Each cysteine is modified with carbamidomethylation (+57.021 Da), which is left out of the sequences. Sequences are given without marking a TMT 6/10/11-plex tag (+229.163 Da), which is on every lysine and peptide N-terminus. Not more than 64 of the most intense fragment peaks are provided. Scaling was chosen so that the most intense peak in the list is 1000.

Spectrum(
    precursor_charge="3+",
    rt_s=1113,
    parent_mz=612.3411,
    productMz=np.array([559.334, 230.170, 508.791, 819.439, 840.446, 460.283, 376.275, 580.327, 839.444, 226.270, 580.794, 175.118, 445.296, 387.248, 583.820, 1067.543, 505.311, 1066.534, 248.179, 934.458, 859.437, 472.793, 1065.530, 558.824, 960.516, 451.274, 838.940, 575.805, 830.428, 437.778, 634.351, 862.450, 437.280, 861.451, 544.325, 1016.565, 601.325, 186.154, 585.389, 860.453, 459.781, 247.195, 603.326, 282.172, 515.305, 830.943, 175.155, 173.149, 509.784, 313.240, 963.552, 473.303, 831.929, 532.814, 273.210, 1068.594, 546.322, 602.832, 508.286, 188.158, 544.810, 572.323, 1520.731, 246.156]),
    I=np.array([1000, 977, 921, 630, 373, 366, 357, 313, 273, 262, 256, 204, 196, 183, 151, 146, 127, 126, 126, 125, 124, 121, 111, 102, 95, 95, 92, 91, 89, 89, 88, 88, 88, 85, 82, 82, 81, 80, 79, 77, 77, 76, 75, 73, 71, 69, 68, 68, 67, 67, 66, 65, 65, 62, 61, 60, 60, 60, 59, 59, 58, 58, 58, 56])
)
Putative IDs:
  KGEQN(deam)GQEEK, 0.99
Modified residues: deamidation on N5; Chemical formula: C69[13C]12H134N17[15N]3O27; Monoisotopic mass: 1834.0041 Da; Error: -1.4 ppm; Bond coverage: 6 of 9; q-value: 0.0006; Protein's organism: Homo sapiens; Precursor neutral mass: 1834.001 Da; Order taken from the database: K1-E3, G6-Q7
Identified fragments:
m/z 230.170: cleaved tag
m/z 376.275: y1
m/z 387.248: b3 2+
m/z 451.274: b4 2+
m/z 505.311: y2
m/z 508.791: b5 2+
m/z 601.325: b7 2+
m/z 634.351: y3
m/z 819.439: y5
m/z 934.458: y6
m/z 1016.565: b5

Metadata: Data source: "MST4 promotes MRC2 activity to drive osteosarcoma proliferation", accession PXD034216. In terms of species, the sample is from Homo sapiens. Experimental condition: strain: SaOS-2; material: osteosarcoma cells; tmt mix: MST4 overexpression and empty vector control, three replicates each. Proteins were proteolysed with trypsin. These are HCD spectra acquired on Orbitrap Fusion.